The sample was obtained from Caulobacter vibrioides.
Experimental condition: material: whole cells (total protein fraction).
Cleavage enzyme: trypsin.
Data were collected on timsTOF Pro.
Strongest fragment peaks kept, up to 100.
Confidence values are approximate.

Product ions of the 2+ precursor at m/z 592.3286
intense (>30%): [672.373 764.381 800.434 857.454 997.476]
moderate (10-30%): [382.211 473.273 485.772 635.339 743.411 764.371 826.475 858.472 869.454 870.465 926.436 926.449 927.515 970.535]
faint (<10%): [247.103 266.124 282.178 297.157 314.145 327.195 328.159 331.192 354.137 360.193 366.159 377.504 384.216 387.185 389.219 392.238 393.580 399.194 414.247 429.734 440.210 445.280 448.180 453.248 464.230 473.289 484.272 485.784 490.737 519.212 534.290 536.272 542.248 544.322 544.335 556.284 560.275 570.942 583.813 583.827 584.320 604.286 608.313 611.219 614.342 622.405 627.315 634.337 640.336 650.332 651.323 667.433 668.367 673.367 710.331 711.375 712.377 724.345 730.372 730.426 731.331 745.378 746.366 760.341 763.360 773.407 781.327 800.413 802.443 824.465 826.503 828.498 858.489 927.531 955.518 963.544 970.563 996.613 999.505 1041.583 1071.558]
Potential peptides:
- AAAIGGAQALGAGR (50%)
- AAALGGAQALGAGR (50%)
Leucine and isoleucine cannot be told apart here.
Observed mass: 1182.643 Da
Identified fragments (best match): 314.145 is GGAQ internal | 327.195 is b4 | 328.159 is GAQA internal | 360.193 is y4 | 384.216 is b5 | 473.289 is y5 | 485.772 is y11^2+ | 544.322 is y6 | 583.813 is precursor-NH3^2+ | 584.320 is precursor-NH3^2+ M+1 | 640.336 is b8 | 672.373 is y7 | 711.375 is b9 | 743.411 is y8 | 800.434 is y9 | 824.465 is b10 | 857.454 is y10 | 970.535 is y11 | 1041.583 is y12